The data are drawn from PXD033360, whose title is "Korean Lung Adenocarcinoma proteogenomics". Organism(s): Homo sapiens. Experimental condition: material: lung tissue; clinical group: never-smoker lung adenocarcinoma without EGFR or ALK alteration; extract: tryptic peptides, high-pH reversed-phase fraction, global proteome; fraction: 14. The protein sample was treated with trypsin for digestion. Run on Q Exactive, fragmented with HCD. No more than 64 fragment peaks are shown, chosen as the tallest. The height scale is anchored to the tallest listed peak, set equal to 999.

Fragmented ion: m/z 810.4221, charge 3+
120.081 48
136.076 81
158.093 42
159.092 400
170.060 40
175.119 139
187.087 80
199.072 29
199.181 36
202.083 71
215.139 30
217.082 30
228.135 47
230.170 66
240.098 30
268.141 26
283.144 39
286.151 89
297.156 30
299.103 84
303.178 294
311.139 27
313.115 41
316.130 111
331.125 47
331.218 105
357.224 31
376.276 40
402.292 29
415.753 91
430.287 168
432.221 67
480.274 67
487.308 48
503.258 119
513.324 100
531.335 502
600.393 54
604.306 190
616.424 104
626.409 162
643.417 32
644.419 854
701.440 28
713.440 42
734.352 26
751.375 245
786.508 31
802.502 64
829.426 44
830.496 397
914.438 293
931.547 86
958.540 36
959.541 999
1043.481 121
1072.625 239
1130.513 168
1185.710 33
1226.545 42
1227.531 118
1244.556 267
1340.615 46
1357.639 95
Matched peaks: F immonium = 120.081, Y immonium = 136.076, y1-17 = 158.093, W immonium = 159.092, y1 = 175.119, int SE-18 = 199.072, int NS = 202.083, int TI = 215.139, int SE = 217.082, int IN = 228.135, intact tag = 230.170, int YF-28 = 283.144, y2-17 = 286.151, y2 = 303.178, int YF = 311.139, int NSE-18 = 313.115, int WE = 316.130, int NSE = 331.125, b1 = 331.218, a2 = 402.292, b2 = 430.287, y3 = 432.221, y4 = 503.258, b3-18 = 513.324, b3 = 531.335, y5 = 604.306, a4 = 616.424, b4-18 = 626.409, b4 = 644.419, y6-17 = 734.352, y6 = 751.375, a5 = 802.502, b5 = 830.496, y7 = 914.438, a6 = 931.547, b6 = 959.541, y8 = 1043.481, b7 = 1072.625, y9 = 1130.513, b8 = 1185.710, y10-18 = 1226.545, y10-17 = 1227.531, y10 = 1244.556, y11-17 = 1340.615, y11 = 1357.639
Best hit: [+229.1629]-TVTIWEIINSEYFTAEQR
Posterior probability: 99%
Mods: a TMT 6/10/11-plex tag on the N-terminus | Theoretical neutral mass: 2428.2477 Da | Precursor mass error: -1.3 ppm | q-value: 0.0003 | Protein match: Plectin (PLEC, Q15149) | Location: 3058-3075 | Protein's organism: Homo sapiens | Neutral mass: 2428.244 Da